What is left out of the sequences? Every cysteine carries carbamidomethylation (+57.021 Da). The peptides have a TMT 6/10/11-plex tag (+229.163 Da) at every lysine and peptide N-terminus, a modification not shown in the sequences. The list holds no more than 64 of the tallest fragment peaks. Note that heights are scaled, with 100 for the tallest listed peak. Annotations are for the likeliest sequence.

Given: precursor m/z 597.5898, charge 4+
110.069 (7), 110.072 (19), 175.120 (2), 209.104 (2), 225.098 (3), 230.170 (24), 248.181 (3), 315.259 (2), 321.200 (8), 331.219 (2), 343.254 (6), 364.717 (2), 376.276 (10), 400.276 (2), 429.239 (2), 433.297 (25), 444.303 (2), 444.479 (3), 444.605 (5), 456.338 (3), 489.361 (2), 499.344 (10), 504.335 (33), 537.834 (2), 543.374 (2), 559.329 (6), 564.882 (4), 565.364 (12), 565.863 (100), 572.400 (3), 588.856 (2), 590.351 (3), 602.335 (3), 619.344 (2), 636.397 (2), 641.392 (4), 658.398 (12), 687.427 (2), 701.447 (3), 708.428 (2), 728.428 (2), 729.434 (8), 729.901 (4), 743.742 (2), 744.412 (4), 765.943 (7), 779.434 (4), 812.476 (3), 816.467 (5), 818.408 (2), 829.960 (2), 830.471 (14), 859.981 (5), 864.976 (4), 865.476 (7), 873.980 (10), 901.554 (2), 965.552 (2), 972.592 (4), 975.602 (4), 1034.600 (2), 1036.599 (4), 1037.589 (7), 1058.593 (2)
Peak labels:
- 376.28: y1 +K
- 433.30: y2 +G
- 504.34: y3 +A
- 641.39: y4 +H
- 321.20: y4 2+
- 728.43: y5 +S
- 364.72: y5 2+
- 429.24: y6 2+ +E
- 729.90: y9 2+ +EKD
- 779.43: y10 2+ +V
- 829.96: y11 2+ +T
- 865.48: y12 2+ +A
- 343.25: b1 +L
- 456.34: b2 +L
- 543.37: b3 +S
- 658.40: b4 +D
- 729.43: b5 +A
- 1058.59: b8 +TVE
- 708.43: b9 2+ +K
- 765.94: b10 2+ +D
- 873.98: b12 2+ +ES
- 812.48: b6-H2O
- 864.98: b12-H2O 2+
- 315.26: a1
- 209.10: int(HA)
- 225.10: int(SH)
- 602.34: int(EKD)
- 687.43: int(TVEK)
- 110.07: immonium H
- 230.17: intact tag
Matches:
1) LLSDATVEKDESHAGK	99%
Calculated monoisotopic mass: 2386.3312 Da
Precursor error: -0.5 ppm
Intensity explained: 48%
Cleavages seen: 15 of 15
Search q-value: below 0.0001
Taxon: Rattus norvegicus
Neutral mass: 2386.330 Da

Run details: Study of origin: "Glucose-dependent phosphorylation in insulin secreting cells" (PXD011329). Sample species: Rattus norvegicus. Recorded for this sample: strain: INS-1E; material: cell lysate; medium: Krebs-Ringer bicarbonate HEPES buffer; multiplexed conditions: high glucose 16.7 mM and low glucose 2.5 mM at 5, 30 and 60 min. Protein digestion was performed with trypsin. Instrument used: LTQ Orbitrap Elite.